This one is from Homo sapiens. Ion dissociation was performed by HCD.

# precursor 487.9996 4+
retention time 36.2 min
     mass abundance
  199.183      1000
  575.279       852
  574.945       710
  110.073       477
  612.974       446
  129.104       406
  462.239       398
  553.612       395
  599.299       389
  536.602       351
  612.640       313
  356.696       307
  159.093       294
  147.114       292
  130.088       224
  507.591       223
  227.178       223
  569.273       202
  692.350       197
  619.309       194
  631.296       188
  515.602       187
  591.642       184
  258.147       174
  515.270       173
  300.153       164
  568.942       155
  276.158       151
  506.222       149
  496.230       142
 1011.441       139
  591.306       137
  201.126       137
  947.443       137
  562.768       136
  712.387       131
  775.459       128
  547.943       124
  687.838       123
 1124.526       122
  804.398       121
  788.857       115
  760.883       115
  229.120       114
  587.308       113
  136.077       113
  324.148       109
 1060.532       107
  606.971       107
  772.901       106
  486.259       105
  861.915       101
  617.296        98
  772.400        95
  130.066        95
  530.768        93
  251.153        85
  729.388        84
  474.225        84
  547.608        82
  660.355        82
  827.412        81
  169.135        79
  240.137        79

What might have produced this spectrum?
LLDSHRPVGM[Oxidation]DIHWEK
Confidence in the match: 99%
Next best: -

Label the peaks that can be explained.
* 199.183 = a2+
* 575.279 = y14+++ M+1
* 574.945 = y14+++
* 110.073 = immonium H
* 612.974 = y15+++ M+1
* 129.104 = y1-H2O+
* 462.239 = y3+
* 599.299 = y4+
* 536.602 = y13+++
* 612.640 = y15+++
* 356.696 = y5++
* 159.093 = immonium W
* 147.114 = y1+
* 130.088 = y1-NH3+
* 507.591 = y12+++
* 227.178 = b2+
* 692.350 = y11++
* 619.309 = b11++
* 258.147 = y2-H2O+
* 300.153 = y4++
* 276.158 = y2+
* 496.230 = int DSHR
* 201.126 = int LD-CO
* 712.387 = y5+
* 804.398 = y13++
* 760.883 = y12++
* 229.120 = int LD
* 324.148 = int HW
* 772.901 = y13-CH4SO++ M+1
* 861.915 = y14++
* 772.400 = y13-CH4SO++
* 251.153 = int IH
* 660.355 = y11-CH4SO++
* 827.412 = y6+